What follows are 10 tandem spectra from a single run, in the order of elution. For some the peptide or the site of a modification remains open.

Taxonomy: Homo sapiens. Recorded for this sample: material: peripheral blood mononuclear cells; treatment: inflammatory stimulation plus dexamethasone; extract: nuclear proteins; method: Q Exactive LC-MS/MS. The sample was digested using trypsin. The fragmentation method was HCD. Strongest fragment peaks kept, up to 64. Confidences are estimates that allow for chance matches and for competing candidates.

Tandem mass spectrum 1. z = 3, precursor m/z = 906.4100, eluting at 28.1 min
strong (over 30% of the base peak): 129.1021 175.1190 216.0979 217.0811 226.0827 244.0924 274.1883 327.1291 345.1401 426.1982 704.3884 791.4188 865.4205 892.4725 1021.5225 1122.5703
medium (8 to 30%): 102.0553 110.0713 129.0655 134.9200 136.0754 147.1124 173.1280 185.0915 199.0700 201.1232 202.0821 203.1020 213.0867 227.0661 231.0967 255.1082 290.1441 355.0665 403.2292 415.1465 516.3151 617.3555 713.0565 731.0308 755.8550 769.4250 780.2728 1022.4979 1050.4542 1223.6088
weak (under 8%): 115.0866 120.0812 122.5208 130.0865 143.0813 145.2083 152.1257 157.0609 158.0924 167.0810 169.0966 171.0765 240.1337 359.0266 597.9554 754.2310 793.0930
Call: NETVSSNSSNNTGNSTTETSSTLEVR selected as M+1
Confidence: 80%
Also possible: something unlisted (20%)
Peak annotations: {"b3-H2O": 327.1291, "y8": 892.4725, "b2": 244.0924, "y1": 175.1190, "y7": 791.4188, "y9": 1021.5225, "y2": 274.1883, "y10": 1122.5703, "b2-H2O": 226.0827, "b4-H2O": 426.1982, "b3": 345.1401, "y6": 704.3884, "a2": 216.0979, "y3": 403.2292, "internal-TV-CO": 173.1280, "imm E": 102.0553, "internal-ET-H2O": 213.0867, "y4": 516.3151, "y5": 617.3555, "y11": 1223.6088, "b2-NH3": 227.0661, "internal-TV": 201.1232, "internal-SN": 202.0821, "internal-TT-H2O": 185.0915, "internal-ET": 231.0967, "internal-TT": 203.1020, "y1-NH3": 158.0924}

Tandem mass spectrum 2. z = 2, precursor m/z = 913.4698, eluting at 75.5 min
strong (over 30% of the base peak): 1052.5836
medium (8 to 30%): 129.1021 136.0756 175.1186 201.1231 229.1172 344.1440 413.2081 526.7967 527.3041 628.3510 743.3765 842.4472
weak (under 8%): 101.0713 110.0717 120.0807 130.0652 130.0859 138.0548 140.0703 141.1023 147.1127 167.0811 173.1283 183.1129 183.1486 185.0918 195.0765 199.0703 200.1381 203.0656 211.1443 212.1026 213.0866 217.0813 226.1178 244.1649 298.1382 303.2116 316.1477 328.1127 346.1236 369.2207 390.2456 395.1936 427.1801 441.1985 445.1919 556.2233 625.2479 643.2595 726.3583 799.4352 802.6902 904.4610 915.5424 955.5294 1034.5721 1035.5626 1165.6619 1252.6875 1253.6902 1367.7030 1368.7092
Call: ETN[Deamidated]LDSLPLVDTHSKR
Confidence: 99%
Formula: C77H128N22O29; Bond coverage: 12 of 15
Peak annotations: {"y9": 1052.5836, "y5": 628.3510, "internal-SL": 201.1231, "y1": 175.1186, "y6": 743.3765, "y4": 527.3041, "internal-N[Deamidated]LD": 344.1440, "y7": 842.4472, "y9^2": 526.7967, "internal-N[Deamidated]L": 229.1172, "imm H": 110.0717, "b2-H2O": 213.0866, "y11 13C": 1253.6902, "internal-TN[Deamidated]LD": 445.1919, "y11": 1252.6875, "internal-LP-CO": 183.1486, "internal-SL-CO": 173.1283, "internal-SL-H2O": 183.1129, "b4-H2O": 441.1985, "b6-H2O": 643.2595, "b3-H2O": 328.1127, "y8": 955.5294, "y9-NH3": 1035.5626, "y3": 390.2456, "y9-H2O": 1034.5721, "internal-LDS-H2O": 298.1382, "prec-H2O^2": 904.4610, "internal-LP": 211.1443, "y10": 1165.6619, "internal-LDS": 316.1477, "b5-H2O": 556.2233, "internal-TN[Deamidated]": 217.0813, "internal-TN[Deamidated]-H2O": 199.0703, "b3": 346.1236, "y2": 303.2116, "internal-DS": 203.0656, "y6-NH3": 726.3583}

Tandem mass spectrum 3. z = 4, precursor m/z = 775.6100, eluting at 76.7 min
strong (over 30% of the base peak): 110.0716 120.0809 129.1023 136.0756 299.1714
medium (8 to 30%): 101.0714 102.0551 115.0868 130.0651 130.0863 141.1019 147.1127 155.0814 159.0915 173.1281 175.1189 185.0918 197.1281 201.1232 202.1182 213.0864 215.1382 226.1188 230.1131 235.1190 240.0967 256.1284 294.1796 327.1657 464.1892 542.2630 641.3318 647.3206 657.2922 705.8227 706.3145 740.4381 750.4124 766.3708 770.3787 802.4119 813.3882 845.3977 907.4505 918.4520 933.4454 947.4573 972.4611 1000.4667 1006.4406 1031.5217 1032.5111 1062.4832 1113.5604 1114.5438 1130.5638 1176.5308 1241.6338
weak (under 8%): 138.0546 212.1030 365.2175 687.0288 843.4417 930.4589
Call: RQQEVETELKM[Oxidation]WDPHNDPNAQGDAFK
Confidence: 99%
Formula: C132H199N39O46S; Bond coverage: 13 of 25
Peak annotations: {"y1-H2O": 129.1023, "imm F": 120.0809, "imm H": 110.0716, "b8": 1000.4667, "y9": 947.4573, "y1": 147.1127, "b9": 1113.5604, "y13^2": 705.8227, "y1-NH3": 130.0863, "b13^2": 845.3977, "internal-DPHN": 464.1892, "b6": 770.3787, "y11": 1176.5308, "imm Q": 101.0714, "y12^2": 657.2922, "b5": 641.3318, "imm W": 159.0915, "imm E": 102.0551, "y10": 1062.4832, "y2": 294.1796, "b4": 542.2630, "y3": 365.2175}

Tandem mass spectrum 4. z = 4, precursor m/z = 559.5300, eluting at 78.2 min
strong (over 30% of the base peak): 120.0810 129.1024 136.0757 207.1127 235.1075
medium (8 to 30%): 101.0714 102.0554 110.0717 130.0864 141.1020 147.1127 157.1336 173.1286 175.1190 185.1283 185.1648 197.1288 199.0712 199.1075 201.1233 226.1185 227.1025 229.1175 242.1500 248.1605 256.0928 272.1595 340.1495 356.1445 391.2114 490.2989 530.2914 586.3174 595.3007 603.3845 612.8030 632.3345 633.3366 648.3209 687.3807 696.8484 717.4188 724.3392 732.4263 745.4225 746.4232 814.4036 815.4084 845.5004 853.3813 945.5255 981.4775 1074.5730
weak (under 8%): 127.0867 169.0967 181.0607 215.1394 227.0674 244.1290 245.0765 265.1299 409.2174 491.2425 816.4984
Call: EDLQ[Deamidated]LDKPASGVKEEWYAR
Confidence: 75%
Also possible: EDLQLDKPASGVKEEWYAR selected as M+1 (20%)
Peak annotations (top candidate): {"imm Y": 136.0757, "y1": 175.1190, "y12^2": 696.8484, "y6": 853.3813, "a1": 102.0554, "internal-SGV-H2O": 226.1185, "y5": 724.3392, "y7": 981.4775, "y4": 595.3007, "y10^2": 612.8030, "y3-H2O": 391.2114, "b3-H2O": 340.1495, "y11^2": 648.3209, "internal-SGV": 244.1290, "b2-H2O": 227.0674, "y3": 409.2174, "b2": 245.0765, "y7^2": 491.2425}

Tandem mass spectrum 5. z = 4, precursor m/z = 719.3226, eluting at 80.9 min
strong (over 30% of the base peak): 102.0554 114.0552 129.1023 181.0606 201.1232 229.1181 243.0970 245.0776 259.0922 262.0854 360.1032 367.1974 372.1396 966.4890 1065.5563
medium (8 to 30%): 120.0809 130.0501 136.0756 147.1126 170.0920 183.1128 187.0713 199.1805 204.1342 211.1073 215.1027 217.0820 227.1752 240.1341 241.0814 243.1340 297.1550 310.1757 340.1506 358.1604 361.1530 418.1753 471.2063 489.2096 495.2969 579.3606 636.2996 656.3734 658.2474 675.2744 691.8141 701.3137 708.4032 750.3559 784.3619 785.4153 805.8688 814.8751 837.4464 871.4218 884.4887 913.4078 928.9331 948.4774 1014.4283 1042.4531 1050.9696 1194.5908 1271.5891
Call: NM[Oxidation]VGAGEVDEDLEVETKEEC[Carbamidomethyl]EKYGK
Confidence: 99%
Formula: C118H188N30O49S2; Bond coverage: 18 of 24
Peak annotations: {"y1-H2O": 129.1023, "b2": 262.0854, "imm E": 102.0554, "y3": 367.1974, "internal-DED": 360.1032, "y8": 1042.4531, "b7": 675.2744, "y2": 204.1342, "y12^2": 750.3559, "imm Y": 136.0756, "y13^2": 814.8751, "internal-EDL": 358.1604, "b3": 361.1530, "y17^2": 1050.9696, "y1": 147.1126, "y10^2": 636.2996, "b5-H2O": 471.2063, "y15^2": 928.9331, "y11-H2O^2": 691.8141, "y10": 1271.5891, "y7": 913.4078, "y13-H2O^2": 805.8688, "y14^2": 871.4218, "b7-NH3": 658.2474, "b4": 418.1753, "y4": 495.2969, "y6": 784.3619, "internal-EDL-H2O": 340.1506, "b5": 489.2096, "b3-CH4SO": 297.1550}

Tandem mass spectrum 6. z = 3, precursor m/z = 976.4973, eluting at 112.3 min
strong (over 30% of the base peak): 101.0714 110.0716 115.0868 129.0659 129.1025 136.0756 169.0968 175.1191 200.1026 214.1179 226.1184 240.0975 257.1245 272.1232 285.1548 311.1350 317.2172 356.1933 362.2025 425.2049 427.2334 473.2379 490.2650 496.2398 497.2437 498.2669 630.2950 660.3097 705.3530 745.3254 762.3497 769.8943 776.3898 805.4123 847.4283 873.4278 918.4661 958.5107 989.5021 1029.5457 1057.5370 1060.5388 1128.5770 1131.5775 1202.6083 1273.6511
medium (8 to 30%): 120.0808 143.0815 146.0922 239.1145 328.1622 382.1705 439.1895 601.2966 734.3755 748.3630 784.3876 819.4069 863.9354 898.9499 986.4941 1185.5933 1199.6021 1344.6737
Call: [Gln->pyro-Glu]-QQAYRDKLAQQQAAAAAAAAAAASQQGSAK
Confidence: 99%
Formula: C122H199N41O43; Bond coverage: 20 of 29
Peak annotations: {"y11": 989.5021, "y9": 847.4283, "y10": 918.4661, "y12": 1060.5388, "y8": 776.3898, "b2": 240.0975, "y1-H2O": 129.1025, "y7": 705.3530, "b3": 311.1350, "b6": 745.3254, "y13": 1131.5775, "y14": 1202.6083, "internal-QQ": 257.1245, "imm Y": 136.0756, "imm Q": 101.0714, "b9": 1057.5370, "internal-AAA": 214.1179, "internal-QA": 200.1026, "y15": 1273.6511, "b5": 630.2950, "internal-AA-CO": 115.0868, "internal-AAAA": 285.1548, "a8": 958.5107, "y5": 490.2650, "y4": 362.2025, "b7": 873.4278, "y5-NH3": 473.2379, "a9": 1029.5457, "b8": 986.4941, "y16": 1344.6737, "b13-NH3^2": 748.3630, "internal-AQQ": 328.1622, "y6-NH3": 601.2966, "b10": 1185.5933, "internal-AA": 143.0815, "b15-NH3^2": 819.4069, "b17^2": 898.9499}

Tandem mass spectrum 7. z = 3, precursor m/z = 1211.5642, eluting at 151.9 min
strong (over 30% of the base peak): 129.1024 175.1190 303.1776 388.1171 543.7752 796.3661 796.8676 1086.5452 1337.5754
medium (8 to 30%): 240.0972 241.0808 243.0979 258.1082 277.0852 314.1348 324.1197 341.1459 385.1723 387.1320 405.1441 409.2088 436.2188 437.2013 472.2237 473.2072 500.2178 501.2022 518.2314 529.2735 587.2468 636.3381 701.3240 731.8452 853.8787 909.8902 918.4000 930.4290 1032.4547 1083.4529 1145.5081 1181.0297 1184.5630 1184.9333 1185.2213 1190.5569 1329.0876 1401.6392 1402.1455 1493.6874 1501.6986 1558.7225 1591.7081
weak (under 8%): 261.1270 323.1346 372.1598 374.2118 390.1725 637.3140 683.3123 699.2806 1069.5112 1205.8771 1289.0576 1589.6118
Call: QEM[Oxidation]LLSLKPSEAPELDEDEGFGDWSQRPEQR
Confidence: 99%
Formula: C155H238N42O57S; Bond coverage: 18 of 30
Peak annotations: {"y23^2": 1337.5754, "b3-NH3": 388.1171, "y8^2": 543.7752, "y2": 303.1776, "y13^2 13C": 796.8676, "y8": 1086.5452, "y13^2": 796.3661, "y1": 175.1190, "y15^2": 918.4000, "y4": 529.2735, "b3": 405.1441, "y24^2 13C": 1402.1455, "b4-NH3": 501.2022, "b2": 258.1082, "y26^2": 1501.6986, "b3-CH4SO": 341.1459, "y12^2": 731.8452, "b4-H2O": 500.2178, "b4": 518.2314, "y20^2": 1181.0297, "b3-H2O": 387.1320, "y19^2": 1145.5081, "y24^2": 1401.6392, "b2-H2O": 240.0972, "internal-EM[Oxidation]": 277.0852, "y15-NH3^2": 909.8902, "internal-PSE": 314.1348, "internal-PSEA": 385.1723, "y14^2": 853.8787, "b6-NH3": 701.3240, "y17^2": 1032.4547, "b2-NH3": 241.0808, "internal-M[Oxidation]L": 261.1270, "internal-PELDED": 699.2806, "internal-EM[Oxidation]L": 390.1725, "internal-M[Oxidation]LL": 374.2118, "internal-EM[Oxidation]L-H2O": 372.1598, "y8-NH3": 1069.5112, "y22^2": 1289.0576}

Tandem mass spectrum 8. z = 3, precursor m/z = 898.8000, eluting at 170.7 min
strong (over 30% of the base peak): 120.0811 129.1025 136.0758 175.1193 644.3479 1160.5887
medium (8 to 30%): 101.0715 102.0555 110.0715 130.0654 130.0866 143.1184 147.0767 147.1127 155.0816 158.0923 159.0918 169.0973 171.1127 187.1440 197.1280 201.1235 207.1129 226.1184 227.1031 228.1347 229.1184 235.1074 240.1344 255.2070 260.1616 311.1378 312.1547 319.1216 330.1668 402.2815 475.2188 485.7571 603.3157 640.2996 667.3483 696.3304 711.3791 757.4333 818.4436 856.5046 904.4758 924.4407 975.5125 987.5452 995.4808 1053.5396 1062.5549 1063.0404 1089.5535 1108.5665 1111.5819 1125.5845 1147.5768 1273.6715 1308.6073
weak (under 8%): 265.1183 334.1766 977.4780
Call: KGGPSPGDVEAIKNAIANASTLAEVER
Confidence: 90%
Formula: C114H192N34O41; Bond coverage: 11 of 26
Peak annotations: {"y1": 175.1193, "y11": 1160.5887, "b12": 1108.5665, "y10": 1089.5535, "y8": 904.4758, "b11": 995.4808, "y9": 975.5125, "y12": 1273.6715, "b10": 924.4407, "b3-NH3": 226.1184, "b2-NH3": 169.0973, "b15^2": 711.3791, "b8": 696.3304, "y1-NH3": 158.0923, "b14-NH3^2": 667.3483, "y22-H2O^2": 1125.5845, "y5": 603.3157, "imm E": 102.0555, "b11-H2O": 977.4780}

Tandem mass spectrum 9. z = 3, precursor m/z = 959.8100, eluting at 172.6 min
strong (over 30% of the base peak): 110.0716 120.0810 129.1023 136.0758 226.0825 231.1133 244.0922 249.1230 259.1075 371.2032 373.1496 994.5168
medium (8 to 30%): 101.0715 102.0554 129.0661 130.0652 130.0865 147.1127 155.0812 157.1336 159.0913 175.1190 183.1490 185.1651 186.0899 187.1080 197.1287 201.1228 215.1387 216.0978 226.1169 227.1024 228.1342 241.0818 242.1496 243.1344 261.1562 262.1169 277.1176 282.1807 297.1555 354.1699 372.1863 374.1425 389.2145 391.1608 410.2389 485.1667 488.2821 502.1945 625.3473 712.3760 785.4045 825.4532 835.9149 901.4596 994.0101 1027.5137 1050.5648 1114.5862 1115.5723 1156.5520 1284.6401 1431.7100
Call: EFNEEGALSVLQQFKESDLSHVQNK selected as M+1
Confidence: 90%
Formula: C125H194N34O44; Bond coverage: 16 of 24
Peak annotations: {"imm F": 120.0810, "a2": 249.1230, "b3-H2O": 373.1496, "y1-H2O": 129.1023, "imm H": 110.0716, "internal-NE": 244.0922, "internal-NE-H2O": 226.0825, "b2-H2O": 259.1075, "y17^2 13C": 994.5168, "y3-H2O": 371.2032, "a1": 102.0554, "y3-NH3": 372.1863, "internal-LQ": 242.1496, "y3": 389.2145, "b2": 277.1176, "imm Q": 101.0715, "b4-H2O": 502.1945, "y20^2": 1114.5862, "y2": 261.1562, "y4": 488.2821, "y9": 1027.5137, "y6": 712.3760, "y5": 625.3473, "y1": 147.1127, "b3": 391.1608, "internal-NE-CO": 216.0978, "y10": 1156.5520, "y18^2": 1050.5648, "internal-GA": 129.0661, "internal-LS": 201.1228, "y1-NH3": 130.0865, "y12": 1431.7100, "y7": 825.4532, "y17^2": 994.0101, "internal-SV": 187.1080, "y11": 1284.6401, "internal-VQ": 228.1342, "y14-NH3^2": 835.9149, "internal-FN": 262.1169}

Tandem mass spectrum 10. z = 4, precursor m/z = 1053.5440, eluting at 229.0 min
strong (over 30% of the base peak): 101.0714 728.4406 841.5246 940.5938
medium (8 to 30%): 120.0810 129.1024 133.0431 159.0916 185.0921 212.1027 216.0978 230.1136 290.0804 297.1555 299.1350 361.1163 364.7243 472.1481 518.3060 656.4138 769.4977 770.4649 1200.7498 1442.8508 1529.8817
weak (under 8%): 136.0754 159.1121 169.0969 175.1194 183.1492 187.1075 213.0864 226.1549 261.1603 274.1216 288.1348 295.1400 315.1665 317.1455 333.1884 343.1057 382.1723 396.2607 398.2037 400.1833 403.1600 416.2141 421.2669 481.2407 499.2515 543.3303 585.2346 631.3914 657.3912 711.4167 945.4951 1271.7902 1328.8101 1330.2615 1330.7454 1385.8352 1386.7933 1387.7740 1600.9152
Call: VSQTTWDSGFC[Carbamidomethyl]AVNPKFVALIC[Carbamidomethyl]EASGGGAFLVLPLGKTGR
Confidence: 90%
Formula: C189H296N50O55S2; Bond coverage: 18 of 39
Peak annotations: {"y7": 728.4406, "y8": 841.5246, "y9": 940.5938, "imm Q": 101.0714, "imm F": 120.0810, "internal-SQ": 216.0978, "imm W": 159.0916, "y11": 1200.7498, "internal-PKFVAL": 656.4138, "b3-H2O": 297.1555, "y15": 1442.8508, "y5": 518.3060, "internal-SQT-H2O": 299.1350, "internal-C[Carbamidomethyl]E": 290.0804, "internal-NP": 212.1027, "internal-C[Carbamidomethyl]EA": 361.1163, "imm C(cam)": 133.0431, "y16": 1529.8817, "y7^2": 364.7243, "internal-QT": 230.1136, "b4": 416.2141, "y3": 333.1884, "y1": 175.1194, "internal-PK": 226.1549, "b5-H2O": 499.2515, "internal-SQT": 317.1455, "y14": 1385.8352, "b4-H2O": 398.2037, "a2": 159.1121, "y7-NH3": 711.4167, "y13": 1328.8101, "internal-IC[Carbamidomethyl]": 274.1216, "b2": 187.1075, "internal-PKFVA": 543.3303, "internal-C[Carbamidomethyl]EA-H2O": 343.1057, "internal-TW": 288.1348, "b3": 315.1665, "y6": 631.3914, "y12": 1271.7902, "b2-H2O": 169.0969, "internal-TWD": 403.1600, "y17": 1600.9152, "y8^2": 421.2669, "internal-FL": 261.1603, "internal-PLGK": 396.2607, "y19^2": 945.4951}